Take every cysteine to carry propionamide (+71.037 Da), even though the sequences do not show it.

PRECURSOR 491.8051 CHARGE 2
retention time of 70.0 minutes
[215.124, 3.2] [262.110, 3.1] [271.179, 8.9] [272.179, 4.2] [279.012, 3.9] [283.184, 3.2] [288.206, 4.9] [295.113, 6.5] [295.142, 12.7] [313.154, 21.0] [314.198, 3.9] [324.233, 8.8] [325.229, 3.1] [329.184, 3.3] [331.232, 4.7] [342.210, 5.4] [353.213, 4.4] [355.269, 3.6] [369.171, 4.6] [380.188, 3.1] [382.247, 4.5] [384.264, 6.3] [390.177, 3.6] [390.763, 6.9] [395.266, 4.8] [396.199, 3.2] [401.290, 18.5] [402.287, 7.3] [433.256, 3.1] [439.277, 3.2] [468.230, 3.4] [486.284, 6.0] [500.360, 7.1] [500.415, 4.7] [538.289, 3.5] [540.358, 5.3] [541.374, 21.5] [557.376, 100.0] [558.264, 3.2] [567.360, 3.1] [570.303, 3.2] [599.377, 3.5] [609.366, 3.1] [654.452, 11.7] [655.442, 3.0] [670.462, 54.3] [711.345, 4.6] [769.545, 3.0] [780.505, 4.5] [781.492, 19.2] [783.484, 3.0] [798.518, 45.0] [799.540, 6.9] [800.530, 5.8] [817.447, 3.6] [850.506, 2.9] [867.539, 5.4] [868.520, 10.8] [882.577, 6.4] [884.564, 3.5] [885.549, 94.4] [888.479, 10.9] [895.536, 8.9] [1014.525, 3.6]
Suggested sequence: PSQIGVILR
How sure: 99%
Modifications: none; Elemental formula: C44H79N13O12; Intensity explained: 64%; Backbone bonds with an ion: 7 of 8; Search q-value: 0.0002; Taxon: Homo sapiens; Neutral mass: 981.596 Da
Assignments:
- y2, 288.21
- y3, 401.29
- y4, 500.36
- y5, 557.38
- y6, 670.46
- y7, 798.52
- y8, 885.55
- b3, 313.15
- y2-17, 271.18
- y3-17, 384.26
- y5-17, 540.36
- y7-17, 781.49
- y8-18, 867.54
- y8-17, 868.52
- b3-18, 295.14
- int SQI, 329.18

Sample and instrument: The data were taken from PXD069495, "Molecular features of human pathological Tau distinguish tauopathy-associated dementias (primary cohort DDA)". The origin of the sample is Homo sapiens. Protein cleavage by trypsin. The peptides were measured on timsTOF Pro.